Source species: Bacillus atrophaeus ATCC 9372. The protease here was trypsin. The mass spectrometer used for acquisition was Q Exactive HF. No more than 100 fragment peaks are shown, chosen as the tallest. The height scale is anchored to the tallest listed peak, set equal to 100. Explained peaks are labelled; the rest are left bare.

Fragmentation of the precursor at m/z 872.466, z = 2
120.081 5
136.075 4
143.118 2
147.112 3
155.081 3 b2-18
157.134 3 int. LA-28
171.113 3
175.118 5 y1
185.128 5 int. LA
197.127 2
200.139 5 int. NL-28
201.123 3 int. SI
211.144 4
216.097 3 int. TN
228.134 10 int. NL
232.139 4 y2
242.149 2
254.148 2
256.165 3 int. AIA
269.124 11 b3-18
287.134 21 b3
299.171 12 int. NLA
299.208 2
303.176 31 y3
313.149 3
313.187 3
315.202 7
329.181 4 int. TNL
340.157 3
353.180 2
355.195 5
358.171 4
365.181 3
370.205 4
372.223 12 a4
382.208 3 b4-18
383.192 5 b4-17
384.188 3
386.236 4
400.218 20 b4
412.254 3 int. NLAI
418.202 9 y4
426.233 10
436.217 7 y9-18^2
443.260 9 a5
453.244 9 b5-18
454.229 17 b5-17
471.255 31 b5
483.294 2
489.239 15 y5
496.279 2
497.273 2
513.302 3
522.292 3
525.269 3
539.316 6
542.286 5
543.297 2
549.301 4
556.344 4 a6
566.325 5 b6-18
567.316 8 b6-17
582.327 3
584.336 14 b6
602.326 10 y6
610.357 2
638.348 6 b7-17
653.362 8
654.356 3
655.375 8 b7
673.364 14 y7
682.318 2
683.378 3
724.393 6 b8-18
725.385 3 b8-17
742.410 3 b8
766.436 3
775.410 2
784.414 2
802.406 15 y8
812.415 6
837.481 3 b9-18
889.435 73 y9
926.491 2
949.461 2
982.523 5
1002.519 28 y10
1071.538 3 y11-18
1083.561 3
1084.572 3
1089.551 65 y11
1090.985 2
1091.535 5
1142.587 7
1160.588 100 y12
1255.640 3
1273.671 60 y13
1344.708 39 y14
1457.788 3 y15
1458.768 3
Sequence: ATNLAIASISEAIADAGR
Chance of being right: 99%
Formula: C73H126N22O27
Share of listed intensity explained: 80%
Protein: Beta-ketoacyl synthase (BATR1942_00930, A0ABM9SYB9)
Protein positions: 51-68
Measured neutral mass: 1742.917 Da
Order not shown by the fragments: A1-N3